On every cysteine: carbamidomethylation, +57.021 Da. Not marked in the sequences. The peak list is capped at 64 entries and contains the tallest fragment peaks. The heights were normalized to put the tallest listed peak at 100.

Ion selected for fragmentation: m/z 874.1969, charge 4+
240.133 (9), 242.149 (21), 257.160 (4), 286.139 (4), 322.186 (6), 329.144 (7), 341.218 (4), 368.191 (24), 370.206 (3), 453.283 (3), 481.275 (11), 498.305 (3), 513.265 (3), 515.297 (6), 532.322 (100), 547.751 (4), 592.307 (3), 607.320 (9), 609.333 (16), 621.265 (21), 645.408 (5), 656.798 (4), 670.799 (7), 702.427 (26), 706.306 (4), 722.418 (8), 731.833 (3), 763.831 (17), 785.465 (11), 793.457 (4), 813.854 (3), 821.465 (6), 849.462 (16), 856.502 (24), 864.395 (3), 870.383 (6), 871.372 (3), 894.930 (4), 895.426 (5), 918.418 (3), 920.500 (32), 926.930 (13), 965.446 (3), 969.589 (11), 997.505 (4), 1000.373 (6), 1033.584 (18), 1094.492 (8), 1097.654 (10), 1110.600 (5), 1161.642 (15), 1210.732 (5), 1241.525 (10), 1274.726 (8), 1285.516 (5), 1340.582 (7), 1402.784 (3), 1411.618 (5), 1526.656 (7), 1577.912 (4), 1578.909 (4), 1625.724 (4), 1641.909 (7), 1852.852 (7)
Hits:
  LQVEHPCTEM[+15.9949]VADVNLPAAQLQIAM[+15.9949]GIPLFR (prob. 99%)
Modified residues: oxidation on M10 and oxidation on M25 | Elemental formula: C153H249N41O46S3 | Mass error: +0.5 ppm | Intensity explained: 86% | Cleavages seen: 23 of 30 | Protein's organism: Mus musculus
Explained peaks: y4 532.322; y8 920.500; y6 702.427; y8-64 856.502; PAAQ internal 368.191; b10^2+ 621.265; b2 242.149; y9 1033.584; b13^2+ 763.831; y7 849.462; PAAQLQ internal 609.333; y10 1161.642; b16^2+ 926.930; y9-64 969.589; PAAQL internal 481.275; y7-64 785.465; b10 1241.525; b5 607.320; PAA internal 240.133; b9 1094.492; y11 1274.726; DVN internal 329.144; b11^2+ 670.799; b16 1852.852; b11 1340.582; y15 1641.909; b13 1526.656; y15^2+ 821.465; y2 322.186; y4-17 515.297; b15^2+ 870.383; b12 1411.618; y11-64 1210.732; y5 645.408; VAD internal 286.139; y15-64 isotope 1578.909; b3 341.218; b9^2+ 547.751; b14 1625.724; y15-64 1577.912; y12 1402.784; b8 965.446; b16-17^2+ 918.418; b7 864.395; QLQ internal 370.206

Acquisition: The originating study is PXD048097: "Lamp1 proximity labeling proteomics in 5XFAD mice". The sample analysed here came from Mus musculus. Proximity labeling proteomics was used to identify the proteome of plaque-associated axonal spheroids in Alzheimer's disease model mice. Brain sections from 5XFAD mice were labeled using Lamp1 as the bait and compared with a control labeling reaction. Proteolysis: trypsin. Fragmentation by HCD; spectra measured on Q Exactive.